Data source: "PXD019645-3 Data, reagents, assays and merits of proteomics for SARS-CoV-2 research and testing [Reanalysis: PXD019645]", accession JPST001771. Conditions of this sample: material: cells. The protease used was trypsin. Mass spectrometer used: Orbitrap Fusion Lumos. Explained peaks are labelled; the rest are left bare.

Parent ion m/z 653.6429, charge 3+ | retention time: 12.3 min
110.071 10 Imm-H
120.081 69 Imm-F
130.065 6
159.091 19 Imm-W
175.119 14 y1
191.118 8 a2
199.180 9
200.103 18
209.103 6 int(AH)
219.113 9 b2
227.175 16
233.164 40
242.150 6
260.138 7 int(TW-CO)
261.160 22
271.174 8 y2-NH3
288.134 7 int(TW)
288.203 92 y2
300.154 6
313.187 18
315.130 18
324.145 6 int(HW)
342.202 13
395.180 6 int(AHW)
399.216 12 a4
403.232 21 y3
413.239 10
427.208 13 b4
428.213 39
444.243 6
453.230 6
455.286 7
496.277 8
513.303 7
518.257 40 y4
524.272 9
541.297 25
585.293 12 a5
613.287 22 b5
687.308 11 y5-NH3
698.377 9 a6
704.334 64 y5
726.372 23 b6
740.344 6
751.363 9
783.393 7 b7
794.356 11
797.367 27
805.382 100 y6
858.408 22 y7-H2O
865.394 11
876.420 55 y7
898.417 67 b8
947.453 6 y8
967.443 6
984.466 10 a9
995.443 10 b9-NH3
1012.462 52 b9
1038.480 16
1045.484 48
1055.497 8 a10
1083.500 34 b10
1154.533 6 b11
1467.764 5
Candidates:
1. FAAHWLGDNAATWDDLR (prob. 0.99)
Modified residues: none
Chemical formula: C89H123N25O26
Monoisotopic mass: 1957.9071 Da
Precursor error: -0.1 ppm